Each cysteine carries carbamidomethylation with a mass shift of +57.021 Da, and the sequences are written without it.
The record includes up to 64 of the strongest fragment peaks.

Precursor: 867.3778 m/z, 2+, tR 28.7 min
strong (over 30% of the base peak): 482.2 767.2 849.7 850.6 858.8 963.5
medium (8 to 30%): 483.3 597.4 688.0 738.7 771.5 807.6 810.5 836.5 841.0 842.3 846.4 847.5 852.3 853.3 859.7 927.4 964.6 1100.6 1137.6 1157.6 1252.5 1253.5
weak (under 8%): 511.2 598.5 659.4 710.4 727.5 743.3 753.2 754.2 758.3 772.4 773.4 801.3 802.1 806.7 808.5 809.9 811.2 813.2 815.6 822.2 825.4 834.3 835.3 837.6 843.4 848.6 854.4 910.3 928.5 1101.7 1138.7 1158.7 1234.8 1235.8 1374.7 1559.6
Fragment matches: 482.2 y3 | 597.4 y4 | 710.4 y5 | 807.6 y6 | 963.5 y8 | 1100.6 y9 | 1157.6 y10 | 659.4 y11^2 | 1374.7 y12 | 688.0 y12^2 | 738.7 y13^2 | 767.2 y14^2 | 810.5 y15^2 | 771.5 b8 | 927.4 b10 | 1137.6 b12 | 1252.5 b13 | 1559.6 b15 | 846.4 y7-H2O | 847.5 y7-NH3 | 753.2 b8-H2O | 754.2 b8-NH3 | 852.3 b9-H2O | 853.3 b9-NH3 | 910.3 b10-NH3 | 743.3 a8 | 858.8 precursor-H2O^2 | 483.3 y3 isotope | 598.5 y4 isotope | 772.4 b8 isotope | 808.5 y6 isotope | 848.6 y7-NH3 isotope | 854.4 b9-NH3 isotope | 928.5 b10 isotope | 964.6 y8 isotope | 1101.7 y9 isotope | 1138.7 b12 isotope | 1158.7 y10 isotope | 1253.5 b13 isotope
Sequences that fit:
#1 NSGTGCGHVGPIN[+0.9840]CFR, confident
Mods: deamidation on N13; Precursor error: +0.0 ppm; Backbone bonds with an ion: 13 of 15; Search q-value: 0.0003; Residues the ladder does not order: V9-G10, C14-F15

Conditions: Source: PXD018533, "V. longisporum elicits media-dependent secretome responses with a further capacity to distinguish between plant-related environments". The origin of the sample is Verticillium longisporum. Sample conditions: strain: Vl43; material: culture supernatant (exoproteome); medium: simulated xylem medium; time: 4 days in test medium after 4 days pre-culture. Proteins were digested with trypsin. Precursors were fragmented using CID; instrument: LTQ Orbitrap Velos. The fragment scans are low resolution (about ±0.5 m/z).